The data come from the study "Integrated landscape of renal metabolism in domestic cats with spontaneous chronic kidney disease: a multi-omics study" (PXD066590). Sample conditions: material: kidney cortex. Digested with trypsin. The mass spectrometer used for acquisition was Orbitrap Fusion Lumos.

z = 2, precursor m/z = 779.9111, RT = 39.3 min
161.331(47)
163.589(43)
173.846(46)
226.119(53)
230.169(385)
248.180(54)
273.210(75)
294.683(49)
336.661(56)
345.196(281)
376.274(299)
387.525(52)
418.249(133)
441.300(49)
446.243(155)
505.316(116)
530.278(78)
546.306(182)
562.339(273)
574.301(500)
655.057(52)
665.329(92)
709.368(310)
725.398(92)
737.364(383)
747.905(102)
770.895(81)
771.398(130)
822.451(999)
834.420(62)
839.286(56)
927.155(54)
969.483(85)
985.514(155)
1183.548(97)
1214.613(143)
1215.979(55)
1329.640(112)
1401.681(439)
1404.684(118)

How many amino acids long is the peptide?
The peptide has 9 residues.

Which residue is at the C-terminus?
K = lysine.

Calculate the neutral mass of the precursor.
Mass (neutral) 1557.808 Da, computed as (m/z − 1.00728) × 2.

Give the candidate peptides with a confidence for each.
(tmt)-DTQYPYGEK(tmt)
Assignment confidence: 99%

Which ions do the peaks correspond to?
cleaved tag 230.169
b1 345.196
y1 376.274
a2 418.249
b2 446.243
y2 505.316
a3 546.306
y3 562.339
b3 574.301
a4 709.368
y4 725.398
b4 737.364
prec-NH3++ 771.398
y5 822.451
b5 834.420
y6 985.514
b8 1183.548
y8 1214.613

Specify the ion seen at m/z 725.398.
mz=725.398; ion=y4; description=the last 4 residues (YGEK), charge 1+

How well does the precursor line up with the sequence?
The mass error is -0.3 ppm, as the calculated m/z is 779.9113.

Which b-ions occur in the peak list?
b1, b2, b3, b4, b5 and b8.